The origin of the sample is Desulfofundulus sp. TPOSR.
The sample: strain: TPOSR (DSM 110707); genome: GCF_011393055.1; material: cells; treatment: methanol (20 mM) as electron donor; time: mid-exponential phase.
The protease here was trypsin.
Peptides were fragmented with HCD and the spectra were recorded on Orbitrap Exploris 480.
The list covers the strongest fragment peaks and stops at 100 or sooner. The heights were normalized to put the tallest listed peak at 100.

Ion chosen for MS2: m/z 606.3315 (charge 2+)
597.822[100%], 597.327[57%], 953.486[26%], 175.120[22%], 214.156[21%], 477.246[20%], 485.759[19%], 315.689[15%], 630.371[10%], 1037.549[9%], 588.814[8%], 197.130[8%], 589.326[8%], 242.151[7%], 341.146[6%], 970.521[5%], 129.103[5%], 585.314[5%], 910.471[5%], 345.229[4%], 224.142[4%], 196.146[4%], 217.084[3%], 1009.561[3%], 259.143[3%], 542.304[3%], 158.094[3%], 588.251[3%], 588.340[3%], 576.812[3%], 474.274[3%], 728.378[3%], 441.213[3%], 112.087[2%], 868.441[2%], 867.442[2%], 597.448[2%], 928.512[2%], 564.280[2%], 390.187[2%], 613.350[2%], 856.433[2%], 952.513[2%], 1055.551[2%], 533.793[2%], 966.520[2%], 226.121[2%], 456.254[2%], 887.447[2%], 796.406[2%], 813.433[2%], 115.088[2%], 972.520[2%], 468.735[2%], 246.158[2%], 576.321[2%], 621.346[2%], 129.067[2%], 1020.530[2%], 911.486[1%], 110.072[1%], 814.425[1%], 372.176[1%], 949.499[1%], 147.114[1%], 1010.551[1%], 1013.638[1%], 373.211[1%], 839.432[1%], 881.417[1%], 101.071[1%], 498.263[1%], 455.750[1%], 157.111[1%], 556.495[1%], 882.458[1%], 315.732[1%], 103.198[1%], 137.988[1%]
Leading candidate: QLPQDREVAR
Chance of being right: 99%
Theoretical neutral mass: 1210.6418 Da | Explained intensity: 78% | Bond coverage: 8 of 9 | Cleavage: one end was not made by the enzyme | Order not shown by the fragments: P3-Q4
Ions assigned: 597.822 -> precursor-NH3++ | 597.327 -> precursor-H2O++ | 953.486 -> y8-NH3 | 175.120 -> y1 | 214.156 -> a2 | 477.246 -> y8-NH3++ | 485.759 -> y8++ | 315.689 -> y5++ | 630.371 -> y5 | 1037.549 -> b9 | 242.151 -> b2 | 341.146 -> internal PQD | 970.521 -> y8 | 345.229 -> y3 | 224.142 -> b2-H2O | 542.304 -> y9++ | 158.094 -> y1-NH3 | 474.274 -> y4 | 728.378 -> y6-NH3 | 112.087 -> immonium R-NH3 | 868.441 -> b7 iso1 | 867.442 -> b7 | 564.280 -> b5-H2O | 613.350 -> y5-NH3 | 856.433 -> y7-NH3 | 952.513 -> y8-H2O | 533.793 -> y9-NH3++ | 966.520 -> b8 | 226.121 -> internal PQ | 456.254 -> y4-H2O | 246.158 -> y2 | 1020.530 -> b9-NH3 | 949.499 -> b8-NH3 | 373.211 -> y6++ | 101.071 -> a1 | 157.111 -> y1-H2O